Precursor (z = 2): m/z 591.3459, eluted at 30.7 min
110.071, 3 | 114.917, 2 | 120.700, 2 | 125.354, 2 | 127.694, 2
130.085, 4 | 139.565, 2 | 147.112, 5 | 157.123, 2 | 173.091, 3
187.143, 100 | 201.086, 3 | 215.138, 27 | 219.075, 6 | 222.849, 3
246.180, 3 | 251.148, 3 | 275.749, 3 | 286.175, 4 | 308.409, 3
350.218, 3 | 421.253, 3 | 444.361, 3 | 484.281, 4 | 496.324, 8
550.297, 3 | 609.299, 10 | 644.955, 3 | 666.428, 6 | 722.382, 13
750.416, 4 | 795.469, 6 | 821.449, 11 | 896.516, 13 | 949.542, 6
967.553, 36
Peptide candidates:
  TIATEVAHLVK | 99%
Modifications: none
Formula: C53H92N14O16
Calculated monoisotopic mass: 1180.6816 Da
Share of listed intensity explained: 75%
Organism: Flavobacterium johnsoniae
Measured neutral mass: 1180.677 Da
Order not fixed by the main ion series: T1-I2, V6-A7, H8-L9
Marked peaks:
  110.071 immonium H
  130.085 y1-NH3
  147.112 y1
  173.091 int AT
  187.143 a2
  215.138 b2
  246.180 y2
  251.148 int HL
  286.175 b3
  350.218 int HLV
  421.253 int VAHL
  484.281 y9^2
  496.324 y4
  666.428 y6
  795.469 y7
  896.516 y8
  949.542 y9-H2O
  967.553 y9

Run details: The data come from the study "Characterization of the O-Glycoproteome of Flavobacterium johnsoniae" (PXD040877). The sample was obtained from Flavobacterium johnsoniae UW101. Experimental condition: strain: UW101; material: soluble fraction; extract: SDS-PAGE gel bands, trypsin digest. The peptides result from digestion with trypsin. The data come from Orbitrap Fusion Lumos.